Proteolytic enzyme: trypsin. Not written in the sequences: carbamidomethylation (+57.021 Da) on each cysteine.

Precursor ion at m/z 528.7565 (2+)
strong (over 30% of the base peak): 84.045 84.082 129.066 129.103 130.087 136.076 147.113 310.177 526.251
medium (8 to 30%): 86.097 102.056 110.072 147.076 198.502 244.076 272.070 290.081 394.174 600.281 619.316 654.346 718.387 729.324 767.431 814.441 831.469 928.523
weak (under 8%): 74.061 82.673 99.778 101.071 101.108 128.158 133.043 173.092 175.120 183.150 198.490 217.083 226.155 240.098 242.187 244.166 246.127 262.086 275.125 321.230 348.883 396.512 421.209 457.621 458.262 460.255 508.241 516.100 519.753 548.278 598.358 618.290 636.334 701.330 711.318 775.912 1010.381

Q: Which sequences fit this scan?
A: ECLKSEYK (0.99)

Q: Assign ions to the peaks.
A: immonium K-NH3 = 84.082; y1-H2O = 129.103; y1 = 147.113; y2 = 310.177; y4 = 526.251; y1-NH3 = 130.087; immonium E-H2O = 84.045; immonium Y = 136.076; immonium L/I = 86.097; y6 = 767.431; y5 = 654.346; b2-H2O = 272.070; a1 = 102.056; b2 = 290.081; b5-H2O = 600.281; b6-H2O = 729.324; internal-LK = 242.187; y5-H2O = 636.334; internal-SE = 217.083; immonium K = 101.108; y3-H2O = 421.209; y4-H2O = 508.241; prec-H2O²⁺ = 519.753; b5 = 618.290; immonium C(cam) = 133.043; internal-LKSE = 458.262; a2 = 262.086

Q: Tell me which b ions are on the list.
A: b2 and b5.

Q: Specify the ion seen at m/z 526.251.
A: m/z 526.251 is labelled y4, which refers to the last 4 residues (SEYK), charge 1+.